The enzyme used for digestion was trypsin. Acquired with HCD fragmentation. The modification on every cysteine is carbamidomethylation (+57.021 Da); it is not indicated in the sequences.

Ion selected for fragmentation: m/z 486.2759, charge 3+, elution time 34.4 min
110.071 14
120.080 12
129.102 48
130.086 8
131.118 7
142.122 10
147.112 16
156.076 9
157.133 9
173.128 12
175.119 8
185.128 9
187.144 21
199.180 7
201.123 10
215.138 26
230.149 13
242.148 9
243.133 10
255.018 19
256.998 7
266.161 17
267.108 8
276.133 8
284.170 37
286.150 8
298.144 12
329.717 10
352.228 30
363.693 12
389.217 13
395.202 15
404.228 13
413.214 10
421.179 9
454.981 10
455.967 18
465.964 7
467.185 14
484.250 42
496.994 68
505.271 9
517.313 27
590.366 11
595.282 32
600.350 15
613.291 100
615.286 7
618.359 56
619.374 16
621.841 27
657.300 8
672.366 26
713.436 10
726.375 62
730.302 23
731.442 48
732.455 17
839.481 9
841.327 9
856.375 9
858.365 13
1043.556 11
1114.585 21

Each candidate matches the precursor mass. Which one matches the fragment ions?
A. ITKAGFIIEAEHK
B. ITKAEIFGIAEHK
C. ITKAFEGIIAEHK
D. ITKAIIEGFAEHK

Which one? A, ITKAGFIIEAEHK. Count the b and y ions that match: 14 for A, 9 for B, 9 for C and 9 for D.

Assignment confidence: secure
Labelled peaks:
m/z 147.112: y1
m/z 284.170: y2
m/z 413.214: y3
m/z 484.250: y4
m/z 613.291: y5
m/z 726.375: y6
m/z 363.693: y6++
m/z 1043.556: y9
m/z 1114.585: y10
m/z 621.841: y11++
m/z 672.366: y12++
m/z 215.138: b2
m/z 618.359: b6
m/z 731.442: b7
m/z 129.102: y1-H2O
m/z 130.086: y1-NH3
m/z 266.161: y2-H2O
m/z 395.202: y3-H2O
m/z 595.282: y5-H2O
m/z 298.144: y5-H2O++
m/z 600.350: b6-H2O
m/z 713.436: b7-H2O
m/z 187.144: a2
m/z 590.366: a6
m/z 230.149: TK internal
m/z 243.133: IE internal
m/z 267.108: EH internal
m/z 276.133: AGF internal
m/z 389.217: AGFI internal
m/z 404.228: KAGF internal
m/z 467.185: EAEH internal
m/z 110.071: immonium H
m/z 120.080: immonium F